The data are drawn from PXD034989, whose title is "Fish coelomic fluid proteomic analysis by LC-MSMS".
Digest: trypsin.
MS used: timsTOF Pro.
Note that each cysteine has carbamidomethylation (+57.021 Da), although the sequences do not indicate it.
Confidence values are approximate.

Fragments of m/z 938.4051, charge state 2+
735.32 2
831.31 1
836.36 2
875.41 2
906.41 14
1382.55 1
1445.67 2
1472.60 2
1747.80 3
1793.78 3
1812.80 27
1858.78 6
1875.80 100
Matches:
* KM(+15.99)CAVETGM(+15.99)NNNAFEK - low, 60%
* another sequence or form - low, 40%
Labelled peaks:
* 735.32 = b6
* 836.36 = b7 +T
* 1382.55 = b12
* 906.41 = parent-CH4SO++
* 1875.80 = parent